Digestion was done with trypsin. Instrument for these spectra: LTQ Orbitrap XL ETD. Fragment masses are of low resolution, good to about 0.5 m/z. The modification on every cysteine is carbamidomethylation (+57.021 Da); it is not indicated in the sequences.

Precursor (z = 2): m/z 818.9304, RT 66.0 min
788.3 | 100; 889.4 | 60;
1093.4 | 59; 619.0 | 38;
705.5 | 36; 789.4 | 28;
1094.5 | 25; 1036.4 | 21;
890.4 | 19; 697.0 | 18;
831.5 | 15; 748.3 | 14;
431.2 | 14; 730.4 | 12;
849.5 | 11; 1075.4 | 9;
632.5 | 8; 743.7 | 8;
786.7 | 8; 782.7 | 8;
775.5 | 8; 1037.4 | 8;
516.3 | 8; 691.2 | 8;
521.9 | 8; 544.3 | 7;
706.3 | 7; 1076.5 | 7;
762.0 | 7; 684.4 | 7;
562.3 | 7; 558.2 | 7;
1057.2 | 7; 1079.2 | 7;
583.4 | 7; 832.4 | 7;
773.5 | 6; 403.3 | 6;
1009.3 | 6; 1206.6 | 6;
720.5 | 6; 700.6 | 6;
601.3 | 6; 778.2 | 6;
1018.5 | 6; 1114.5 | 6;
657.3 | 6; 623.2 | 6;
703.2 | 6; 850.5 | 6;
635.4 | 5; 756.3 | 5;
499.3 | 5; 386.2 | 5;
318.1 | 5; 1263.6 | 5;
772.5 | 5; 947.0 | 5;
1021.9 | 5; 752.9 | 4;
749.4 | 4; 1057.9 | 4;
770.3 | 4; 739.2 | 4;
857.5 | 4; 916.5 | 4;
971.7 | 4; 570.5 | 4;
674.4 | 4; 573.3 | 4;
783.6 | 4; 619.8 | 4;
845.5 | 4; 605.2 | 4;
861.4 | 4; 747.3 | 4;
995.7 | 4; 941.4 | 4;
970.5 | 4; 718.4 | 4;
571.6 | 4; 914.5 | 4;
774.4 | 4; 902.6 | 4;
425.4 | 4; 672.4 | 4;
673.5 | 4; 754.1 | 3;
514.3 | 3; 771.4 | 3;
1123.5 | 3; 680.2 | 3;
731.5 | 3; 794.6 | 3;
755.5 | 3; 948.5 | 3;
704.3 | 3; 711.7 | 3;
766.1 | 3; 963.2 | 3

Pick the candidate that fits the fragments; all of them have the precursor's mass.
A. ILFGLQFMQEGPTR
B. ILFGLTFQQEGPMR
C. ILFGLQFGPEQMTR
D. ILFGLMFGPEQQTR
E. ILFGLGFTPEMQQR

Answer: E
Matches (b and y ions) = 9 for A, 10 for B, 9 for C, 8 for D and 18 for E.

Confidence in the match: high, 99%
Fragment annotation: 562.3 y4, 691.2 y5, 788.3 y6, 889.4 y7, 1036.4 y8, 1093.4 y9, 1263.6 y11, 632.5 y11^2, 544.3 b5, 601.3 b6, 748.3 b7, 849.5 b8, 1018.5 y8-18, 697.0 y12-18^2, 583.4 b6-18, 730.4 b7-18, 831.5 b8-18, 403.3 a4, 516.3 a5, 573.3 a6, 431.2 y3 or b4, 1075.4 y9-18 or b10, 731.5 b7-18+i, 749.4 b7+i, 789.4 y6+i, 832.4 b8-18+i, 850.5 b8+i, 890.4 y7+i, 1037.4 y8+i, 1094.5 y9+i